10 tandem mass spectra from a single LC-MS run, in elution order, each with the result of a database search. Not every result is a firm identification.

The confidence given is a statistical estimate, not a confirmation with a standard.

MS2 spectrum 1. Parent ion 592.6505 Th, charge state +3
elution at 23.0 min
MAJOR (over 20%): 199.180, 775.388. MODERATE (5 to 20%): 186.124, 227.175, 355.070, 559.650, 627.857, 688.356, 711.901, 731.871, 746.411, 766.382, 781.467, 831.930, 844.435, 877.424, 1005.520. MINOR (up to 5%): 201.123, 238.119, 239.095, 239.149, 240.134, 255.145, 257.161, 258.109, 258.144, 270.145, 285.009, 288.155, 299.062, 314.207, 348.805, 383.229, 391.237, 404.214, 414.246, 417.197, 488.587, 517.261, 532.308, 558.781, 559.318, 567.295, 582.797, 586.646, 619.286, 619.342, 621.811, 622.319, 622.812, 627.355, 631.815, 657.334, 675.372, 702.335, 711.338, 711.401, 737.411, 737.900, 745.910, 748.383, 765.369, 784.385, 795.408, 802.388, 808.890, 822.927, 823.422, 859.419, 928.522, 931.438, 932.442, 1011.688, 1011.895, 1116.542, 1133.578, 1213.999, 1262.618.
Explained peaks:
404.21  y4+
532.31  y5+
619.34  y6+
748.38  y7+
877.42  y8+
1005.52  y9+
1133.58  y10+
567.30  y10++
1262.62  y11+
631.82  y11++
688.36  y12++
731.87  y13++
775.39  y14++
517.26  y14+++
831.93  y15++
227.18  b2+
314.21  b3+
258.14  y2-H2O+
859.42  y8-H2O+
1116.54  y10-NH3+
558.78  y10-NH3++
766.38  y14-H2O++
822.93  y15-H2O++
823.42  y15-NH3++
383.23  b4-H2O+
199.18  a2+
586.65  precursor-H2O+++
186.12  internal KG
201.12  internal IS
257.16  internal QK
258.11  internal EQ
270.15  internal ISS-H2O
288.16  internal ISS
417.20  internal SSIE
Sequence: IISSIEQKEESKGAEK (confidence 0.99)
Calculated monoisotopic mass: 1774.9313 Da
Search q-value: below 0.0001
Protein: 14-3-3 domain-containing protein (CTHT_0054160, G0SBN0)
Taxon: Chaetomium thermophilum
Residues the ladder does not order: G13-K16

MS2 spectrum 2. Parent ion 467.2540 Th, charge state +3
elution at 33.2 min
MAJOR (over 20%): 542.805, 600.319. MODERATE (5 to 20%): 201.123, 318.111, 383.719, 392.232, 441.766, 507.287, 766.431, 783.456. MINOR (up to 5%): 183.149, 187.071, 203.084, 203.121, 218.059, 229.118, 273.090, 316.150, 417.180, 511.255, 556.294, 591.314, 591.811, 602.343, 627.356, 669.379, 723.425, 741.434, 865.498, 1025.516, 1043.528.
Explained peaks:
783.46  y7+
392.23  y7++
441.77  y8++
507.29  y9++
542.81  y10++
600.32  y11++
201.12  b2+
316.15  b3+
556.29  y5-NH3+
669.38  y6-NH3+
766.43  y7-NH3+
383.72  y7-NH3++
865.50  y8-NH3+
591.31  y11-H2O++
591.81  y11-NH3++
187.07  internal DA
203.08  internal AM
229.12  internal ID
318.11  internal DAM
417.18  internal DAMV
Sequence: SIDAMVPIGRGQR (confidence 0.90)
Calculated monoisotopic mass: 1398.7402 Da
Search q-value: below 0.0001
Protein: ATP synthase subunit alpha (CTHT_0073120, G0SHR7)
Taxon: Chaetomium thermophilum
Residues the ladder does not order: S1-I2, P7-R13

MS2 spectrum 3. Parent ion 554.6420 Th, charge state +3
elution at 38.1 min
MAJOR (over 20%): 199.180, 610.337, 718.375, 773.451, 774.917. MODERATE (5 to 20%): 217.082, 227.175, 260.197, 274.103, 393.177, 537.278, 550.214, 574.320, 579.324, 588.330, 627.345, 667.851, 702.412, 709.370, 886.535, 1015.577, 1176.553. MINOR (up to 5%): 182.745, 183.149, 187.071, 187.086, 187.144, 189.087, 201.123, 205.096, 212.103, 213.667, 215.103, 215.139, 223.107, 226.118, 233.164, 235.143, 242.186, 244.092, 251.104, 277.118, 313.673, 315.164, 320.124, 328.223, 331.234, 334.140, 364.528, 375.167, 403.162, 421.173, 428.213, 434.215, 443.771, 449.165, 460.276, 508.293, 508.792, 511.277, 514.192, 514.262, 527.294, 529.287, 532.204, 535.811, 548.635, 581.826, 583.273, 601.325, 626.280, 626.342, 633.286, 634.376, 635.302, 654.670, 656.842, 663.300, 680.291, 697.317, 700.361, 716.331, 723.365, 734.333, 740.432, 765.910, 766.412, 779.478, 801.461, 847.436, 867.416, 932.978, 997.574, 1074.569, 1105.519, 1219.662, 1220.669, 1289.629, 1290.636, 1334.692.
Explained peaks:
260.20  y2+
331.23  y3+
460.28  y4+
574.32  y5+
702.41  y6+
773.45  y7+
886.54  y8+
443.77  y8++
1015.58  y9+
508.29  y9++
581.83  y10++
1219.66  y11+
610.34  y11++
1334.69  y12+
667.85  y12++
718.38  y13++
774.92  y14++
227.18  b2+
328.22  b3+
242.19  y2-H2O+
997.57  y9-H2O+
709.37  y13-H2O++
765.91  y14-H2O++
199.18  a2+
548.64  precursor-H2O+++
187.14  internal IT-CO
189.09  internal TD-CO
205.10  internal GF
215.14  internal IT
217.08  internal TD
244.09  internal NE
274.10  internal TDG
277.12  internal FE
320.12  internal DGF
334.14  internal GFE
421.17  internal TDGF
428.21  internal NEAL
449.17  internal DGFE
1220.67  y11+ M+1
Sequence: IITDGFEIAKNEALK (confidence 0.99)
Calculated monoisotopic mass: 1660.9036 Da
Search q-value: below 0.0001
Protein: T-complex protein 1 subunit zeta (CTHT_0019120, G0S2Z9)
Taxon: Chaetomium thermophilum
Residues the ladder does not order: L14-K15

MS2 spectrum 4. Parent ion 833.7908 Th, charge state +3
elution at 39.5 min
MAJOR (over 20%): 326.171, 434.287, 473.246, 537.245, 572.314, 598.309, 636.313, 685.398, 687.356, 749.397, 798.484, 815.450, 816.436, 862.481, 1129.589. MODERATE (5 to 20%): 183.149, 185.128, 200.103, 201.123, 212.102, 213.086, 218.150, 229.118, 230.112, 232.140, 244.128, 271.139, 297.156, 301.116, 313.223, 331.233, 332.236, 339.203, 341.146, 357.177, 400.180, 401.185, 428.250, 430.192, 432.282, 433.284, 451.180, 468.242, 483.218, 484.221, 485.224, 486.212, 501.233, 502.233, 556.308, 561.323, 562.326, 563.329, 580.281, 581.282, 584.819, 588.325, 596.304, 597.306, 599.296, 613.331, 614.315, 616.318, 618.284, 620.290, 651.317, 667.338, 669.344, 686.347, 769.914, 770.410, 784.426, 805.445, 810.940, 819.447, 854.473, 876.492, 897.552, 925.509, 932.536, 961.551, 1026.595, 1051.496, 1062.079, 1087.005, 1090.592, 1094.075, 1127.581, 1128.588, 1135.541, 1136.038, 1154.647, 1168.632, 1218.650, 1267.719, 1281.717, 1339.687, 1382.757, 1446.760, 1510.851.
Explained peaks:
212.10  y3++
537.25  y5+
636.31  y6+
749.40  y7+
862.48  y8+
961.55  y9+
1090.59  y10+
1218.65  y11+
1446.76  y13+
1094.08  y20++
185.13  b2+
313.22  b3+
428.25  b4+
613.33  b6+
854.47  b8+
925.51  b9+
1168.63  b11+
584.82  b11++
1281.72  b12+
769.91  b14++
819.45  b15++
932.54  b17++
473.25  y5-CH4SO+
572.31  y6-CH4SO+
685.40  y7-CH4SO+
798.48  y8-CH4SO+
897.55  y9-CH4SO+
1026.60  y10-CH4SO+
1154.65  y11-CH4SO+
1382.76  y13-CH4SO+
1510.85  y14-CH4SO+
1062.08  y20-CH4SO++
596.30  b6-NH3+
810.94  b15-NH3++
301.12  internal DAN
357.18  internal DIQ
770.41  b14++ M+1
Sequence: ALKDANLQAKDIQEVILVGGM(+15.99)TR (confidence 0.99)
Calculated monoisotopic mass: 2498.3527 Da
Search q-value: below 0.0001
Protein: Iron-sulfur cluster biogenesis chaperone, mitochondrial (CTHT_0033740, G0S5V3)
Taxon: Chaetomium thermophilum
Residues the ladder does not order: A1-L2, A5-N6, L7-Q8, M21-R23

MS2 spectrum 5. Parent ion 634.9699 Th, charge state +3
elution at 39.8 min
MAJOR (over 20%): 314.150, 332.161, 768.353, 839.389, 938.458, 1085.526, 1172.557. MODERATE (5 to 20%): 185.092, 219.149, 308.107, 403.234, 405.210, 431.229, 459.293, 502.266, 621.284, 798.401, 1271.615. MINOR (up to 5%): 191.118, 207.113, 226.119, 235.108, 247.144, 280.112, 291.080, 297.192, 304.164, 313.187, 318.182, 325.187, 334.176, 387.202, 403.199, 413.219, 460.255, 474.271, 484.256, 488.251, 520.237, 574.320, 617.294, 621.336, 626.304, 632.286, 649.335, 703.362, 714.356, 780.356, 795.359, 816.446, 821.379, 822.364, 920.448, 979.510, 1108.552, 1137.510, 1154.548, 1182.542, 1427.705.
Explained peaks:
459.29  y4+
574.32  y5+
703.36  y6+
816.45  y7+
979.51  y8+
1108.55  y9+
1271.62  y10+
1427.71  y12+
714.36  y12++
798.40  y14++
308.11  b2+
632.29  b6+
280.11  a2+
Sequence: FC(+57.02)PAGVYEYIEDPSKK (confidence 0.90)
Calculated monoisotopic mass: 1901.8870 Da
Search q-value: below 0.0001
Protein: Electron transfer flavoprotein-ubiquinone oxidoreductase (CTHT_0042730, G0SAL7)
Taxon: Chaetomium thermophilum
Residues the ladder does not order: F1-C2, P3-A4, G5-V6, P13-K16

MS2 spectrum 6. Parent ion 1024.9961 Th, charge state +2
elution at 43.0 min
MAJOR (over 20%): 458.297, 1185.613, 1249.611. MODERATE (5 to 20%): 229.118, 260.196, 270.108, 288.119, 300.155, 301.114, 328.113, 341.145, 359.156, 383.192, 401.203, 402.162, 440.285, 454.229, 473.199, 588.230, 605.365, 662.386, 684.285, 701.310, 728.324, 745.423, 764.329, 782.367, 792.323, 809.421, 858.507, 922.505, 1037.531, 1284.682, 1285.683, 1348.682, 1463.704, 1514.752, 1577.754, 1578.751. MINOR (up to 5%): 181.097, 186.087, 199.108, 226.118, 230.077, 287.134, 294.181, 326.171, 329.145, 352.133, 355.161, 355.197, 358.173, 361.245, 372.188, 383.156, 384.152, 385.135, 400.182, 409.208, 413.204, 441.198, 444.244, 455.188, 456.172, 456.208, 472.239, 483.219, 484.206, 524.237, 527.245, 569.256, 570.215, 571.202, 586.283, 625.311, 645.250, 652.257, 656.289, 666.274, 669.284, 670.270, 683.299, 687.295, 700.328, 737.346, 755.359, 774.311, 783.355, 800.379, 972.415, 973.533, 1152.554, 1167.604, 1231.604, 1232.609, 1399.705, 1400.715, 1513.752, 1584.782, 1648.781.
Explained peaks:
260.20  y2+
361.25  y3+
458.30  y4+
605.37  y5+
662.39  y6+
809.42  y7+
922.51  y8+
1037.53  y9+
1152.55  y10+
1249.61  y11+
625.31  y11++
1348.68  y12+
1463.70  y13+
1577.75  y14+
1648.78  y15+
229.12  b2+
300.16  b3+
401.20  b4+
472.24  b5+
586.28  b6+
701.31  b7+
800.38  b8+
440.29  y4-H2O+
745.42  y7-CH4SO+
858.51  y8-CH4SO+
973.53  y9-CH4SO+
1185.61  y11-CH4SO+
1231.60  y11-H2O+
1284.68  y12-CH4SO+
1399.71  y13-CH4SO+
1513.75  y14-CH4SO+
1584.78  y15-CH4SO+
383.19  b4-H2O+
454.23  b5-H2O+
569.26  b6-NH3+
683.30  b7-H2O+
684.29  b7-NH3+
782.37  b8-H2O+
783.36  b8-NH3+
444.24  a5+
181.10  internal PT-H2O
186.09  internal AN
199.11  internal PT
230.08  internal ND
270.11  internal DAT-H2O
287.13  internal TAN
288.12  internal DAT
301.11  internal AND
328.11  internal PDD
329.15  internal NDV
352.13  internal M(+15.99)GF
358.17  internal ATAN
359.16  internal DATA
400.18  internal ANDV
402.16  internal TAND
441.20  internal PDDI
588.23  internal PDDIM(+15.99)
645.25  internal PDDIM(+15.99)G
1232.61  y11-H2O+ M+1
1285.68  y12-CH4SO+ M+1
1400.72  y13-CH4SO+ M+1
1514.75  y14-CH4SO+ M+1
1578.75  y14+ M+1
Sequence: IDATANDVPDDIM(+15.99)GFPTIK (confidence 0.99)
Calculated monoisotopic mass: 2047.9772 Da
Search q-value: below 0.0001
Protein: Protein disulfide-isomerase (CTHT_0067360, G0SGS2)
Taxon: Chaetomium thermophilum
Residues the ladder does not order: I1-D2, I18-K19

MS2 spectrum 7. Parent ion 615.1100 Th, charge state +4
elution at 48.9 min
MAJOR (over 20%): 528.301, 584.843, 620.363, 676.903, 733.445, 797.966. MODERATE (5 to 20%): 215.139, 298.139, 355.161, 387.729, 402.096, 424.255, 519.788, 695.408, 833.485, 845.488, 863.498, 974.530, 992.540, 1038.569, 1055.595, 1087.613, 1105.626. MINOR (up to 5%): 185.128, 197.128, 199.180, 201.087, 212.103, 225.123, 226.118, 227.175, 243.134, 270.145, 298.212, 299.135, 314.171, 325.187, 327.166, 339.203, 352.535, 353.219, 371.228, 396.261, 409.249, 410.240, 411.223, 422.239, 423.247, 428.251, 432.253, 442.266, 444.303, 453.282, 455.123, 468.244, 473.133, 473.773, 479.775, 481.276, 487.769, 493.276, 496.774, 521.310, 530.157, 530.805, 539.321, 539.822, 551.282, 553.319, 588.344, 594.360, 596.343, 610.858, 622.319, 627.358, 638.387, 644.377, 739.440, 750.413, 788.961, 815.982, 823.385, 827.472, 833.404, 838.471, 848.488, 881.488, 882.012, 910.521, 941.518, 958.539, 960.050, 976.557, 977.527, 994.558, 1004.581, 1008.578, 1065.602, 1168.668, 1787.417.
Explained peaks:
444.30  y3+
644.38  y5+
958.54  y8+
479.78  y8++
1055.60  y9+
528.30  y9++
352.54  y9+++
1168.67  y10+
584.84  y10++
620.36  y11++
676.90  y12++
733.45  y13++
797.97  y14++
833.49  y15++
882.01  y16++
588.34  y16+++
910.52  y17++
960.05  y18++
1008.58  y19++
243.13  b2+
371.23  b3+
442.27  b4+
539.32  b5+
638.39  b6+
695.41  b7+
863.50  b9+
432.25  b9++
992.54  b10+
496.77  b10++
1105.63  b11+
553.32  b11++
627.36  y5-NH3+
827.47  y7-NH3+
941.52  y8-NH3+
1038.57  y9-NH3+
519.79  y9-NH3++
788.96  y14-H2O++
225.12  b2-H2O+
353.22  b3-H2O+
424.26  b4-H2O+
521.31  b5-H2O+
339.20  b7-H2O++
387.73  b8-H2O++
845.49  b9-H2O+
423.25  b9-H2O++
974.53  b10-H2O+
487.77  b10-H2O++
1087.61  b11-H2O+
215.14  a2+
610.86  precursor-NH3++++
185.13  internal LA
197.13  internal PV
199.18  internal LL-CO
201.09  internal AE
212.10  internal PN
226.12  internal GPA
227.18  internal LL
298.14  internal PAE
298.21  internal LLA
299.14  internal PNS
314.17  internal AEL
325.19  internal LPN
355.16  internal GPAE
396.26  internal KAPV
411.22  internal PAEL
422.24  internal PVGPA
551.28  internal PVGPAE
Sequence: ELKAPVGPAELLALPNSLAELRR (confidence 0.99)
Calculated monoisotopic mass: 2456.4115 Da
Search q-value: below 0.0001
Protein: tRNA-intron lyase (CTHT_0069270, G0SHA1)
Taxon: Chaetomium thermophilum
Residues the ladder does not order: E1-L2, N16-L18, A19-E20, L21-R23

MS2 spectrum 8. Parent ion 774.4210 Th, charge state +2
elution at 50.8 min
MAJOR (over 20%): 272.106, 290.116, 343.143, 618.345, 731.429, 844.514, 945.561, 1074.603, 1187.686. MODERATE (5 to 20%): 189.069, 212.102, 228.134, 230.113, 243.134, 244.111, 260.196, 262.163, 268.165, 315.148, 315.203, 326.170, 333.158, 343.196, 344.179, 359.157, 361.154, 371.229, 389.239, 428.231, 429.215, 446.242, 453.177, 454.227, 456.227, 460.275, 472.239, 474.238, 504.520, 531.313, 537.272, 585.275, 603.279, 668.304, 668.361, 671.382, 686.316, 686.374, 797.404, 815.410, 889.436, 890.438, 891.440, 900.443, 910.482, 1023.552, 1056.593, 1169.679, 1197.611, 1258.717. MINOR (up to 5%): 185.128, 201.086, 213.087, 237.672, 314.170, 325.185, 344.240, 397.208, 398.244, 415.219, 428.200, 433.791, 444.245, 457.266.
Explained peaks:
260.20  y2+
389.24  y3+
460.28  y4+
531.31  y5+
618.35  y6+
731.43  y7+
844.51  y8+
945.56  y9+
1074.60  y10+
1187.69  y11+
1258.72  y12+
189.07  b2+
290.12  b3+
361.15  b4+
474.24  b5+
603.28  b6+
371.23  y3-H2O+
1056.59  y10-H2O+
1169.68  y11-H2O+
671.38  y13-H2O++
272.11  b3-H2O+
343.14  b4-H2O+
456.23  b5-H2O+
585.28  b6-H2O+
686.32  b7-H2O+
333.16  a4+
446.24  a5+
185.13  internal AL
201.09  internal AE
212.10  internal GTA-H2O
230.11  internal GTA
243.13  internal LE
314.17  internal ALE
326.17  internal LET-H2O
343.20  internal GTAL
344.18  internal LET
359.16  internal SAAE
415.22  internal TALE
457.27  internal LETL
Sequence: MGTALETLISAAEIK (confidence 0.99)
Calculated monoisotopic mass: 1546.8276 Da
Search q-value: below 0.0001
Protein: AAA+ ATPase domain-containing protein (CTHT_0001250, G0RZ07)
Taxon: Chaetomium thermophilum
Residues the ladder does not order: M1-G2, I14-K15

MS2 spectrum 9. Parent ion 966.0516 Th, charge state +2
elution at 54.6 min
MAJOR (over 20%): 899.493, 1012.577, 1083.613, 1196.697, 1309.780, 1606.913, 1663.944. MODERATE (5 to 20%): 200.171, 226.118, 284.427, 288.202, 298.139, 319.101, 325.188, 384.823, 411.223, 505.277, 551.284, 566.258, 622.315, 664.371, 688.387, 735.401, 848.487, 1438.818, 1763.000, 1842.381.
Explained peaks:
288.20  y2+
899.49  y8+
1012.58  y9+
1083.61  y10+
1196.70  y11+
1309.78  y12+
1438.82  y13+
1606.91  y15+
1663.94  y16+
1763.00  y17+
325.19  b4+
622.32  b7+
735.40  b8+
848.49  b9+
226.12  internal GPA
298.14  internal PAE
411.22  internal PAEL
551.28  internal PVGPAE
Sequence: APVGPAELLALPNSLAELR (confidence 0.99)
Calculated monoisotopic mass: 1930.0888 Da
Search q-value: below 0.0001
Protein: tRNA-intron lyase (CTHT_0069270, G0SHA1)
Taxon: Chaetomium thermophilum
Residues the ladder does not order: A1-P2, P5-A6, P12-E17, L18-R19

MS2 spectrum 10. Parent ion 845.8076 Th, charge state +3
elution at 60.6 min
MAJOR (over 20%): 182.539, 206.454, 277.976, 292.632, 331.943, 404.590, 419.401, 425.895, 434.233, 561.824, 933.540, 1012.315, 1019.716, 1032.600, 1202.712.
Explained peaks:
933.54  y8+
1032.60  y9+
1202.71  y11+
Sequence: VEPIDDLPAGNIVGLVGIDQFLLK (confidence 0.60)

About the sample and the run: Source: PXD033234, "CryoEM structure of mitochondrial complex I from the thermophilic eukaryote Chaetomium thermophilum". The sample under study is from Thermochaetoides thermophila. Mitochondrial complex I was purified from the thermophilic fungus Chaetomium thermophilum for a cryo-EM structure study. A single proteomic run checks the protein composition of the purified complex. Recorded for this sample: material: purified mitochondrial complex I. The digesting enzyme was trypsin. The mass spectrometer used was Orbitrap Fusion Lumos, with HCD as the fragmentation method.